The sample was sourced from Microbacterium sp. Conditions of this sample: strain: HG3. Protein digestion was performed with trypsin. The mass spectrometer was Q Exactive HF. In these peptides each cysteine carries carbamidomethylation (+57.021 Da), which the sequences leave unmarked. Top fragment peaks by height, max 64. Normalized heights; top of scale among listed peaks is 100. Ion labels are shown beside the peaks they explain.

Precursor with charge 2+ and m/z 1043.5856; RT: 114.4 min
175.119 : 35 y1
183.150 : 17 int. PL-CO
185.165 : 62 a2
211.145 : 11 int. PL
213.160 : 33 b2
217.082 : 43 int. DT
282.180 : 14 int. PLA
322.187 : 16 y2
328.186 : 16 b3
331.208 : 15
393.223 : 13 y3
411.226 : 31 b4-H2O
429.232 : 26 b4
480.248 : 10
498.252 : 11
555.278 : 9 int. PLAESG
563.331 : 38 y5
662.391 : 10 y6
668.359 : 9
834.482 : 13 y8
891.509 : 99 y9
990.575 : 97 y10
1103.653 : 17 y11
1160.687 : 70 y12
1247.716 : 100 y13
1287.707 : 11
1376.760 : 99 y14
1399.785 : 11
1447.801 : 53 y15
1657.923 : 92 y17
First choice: VIDTPLAESGIVGTAVGLAFR
Confidence: 0.99
Next best: none
PTMs: none
Chemical formula: C94H156N24O29
Theoretical neutral mass: 2085.1470 Da
Error: +4.6 ppm
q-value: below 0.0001
From protein: Alpha-ketoacid dehydrogenase subunit beta (NMQ05_09280, A0ACD4B147)
Measured neutral mass: 2085.157 Da
Residues the ladder does not order: V1-I2, P5-L6, T14-A15, G17-L18